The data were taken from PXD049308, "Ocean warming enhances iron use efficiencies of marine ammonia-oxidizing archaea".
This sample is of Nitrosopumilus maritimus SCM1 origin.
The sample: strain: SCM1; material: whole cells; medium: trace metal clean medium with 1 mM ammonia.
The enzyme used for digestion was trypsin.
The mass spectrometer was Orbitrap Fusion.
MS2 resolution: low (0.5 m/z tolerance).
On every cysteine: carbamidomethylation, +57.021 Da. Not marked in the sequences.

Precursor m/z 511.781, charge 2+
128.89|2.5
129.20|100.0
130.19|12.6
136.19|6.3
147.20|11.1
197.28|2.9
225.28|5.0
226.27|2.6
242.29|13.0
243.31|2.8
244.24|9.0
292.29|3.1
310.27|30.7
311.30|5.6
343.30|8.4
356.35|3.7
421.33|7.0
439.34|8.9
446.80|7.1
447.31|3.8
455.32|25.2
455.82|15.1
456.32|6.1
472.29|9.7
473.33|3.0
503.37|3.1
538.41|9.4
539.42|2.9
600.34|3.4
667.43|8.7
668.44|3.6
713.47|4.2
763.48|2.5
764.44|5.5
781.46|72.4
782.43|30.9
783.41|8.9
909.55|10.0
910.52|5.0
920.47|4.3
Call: LKNEVEYK
Confidence in the match: confident, 99%
Mods: none | Calculated monoisotopic mass: 1021.5444 Da | Explained intensity: 77% | Bond coverage: 7 of 7 | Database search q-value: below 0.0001 | Source protein: Like-Sm ribonucleoprotein core (Nmar_0086, A9A125) | Location: 26-33 | Species: Nitrosopumilus maritimus
Fragment ions: 147.20 y1; 310.27 y2; 439.34 y3; 538.41 y4; 667.43 y5; 781.46 y6; 909.55 y7; 455.32 y7^2; 242.29 b2; 356.35 b3; 713.47 b6; 129.20 y1-H2O; 292.29 y2-H2O; 421.33 y3-H2O; 763.48 y6-H2O; 764.44 y6-NH3; 225.28 b2-NH3; 136.19 imm(Y); 539.42 y4 13C; 668.44 y5 13C; 782.43 y6 13C; 910.52 y7 13C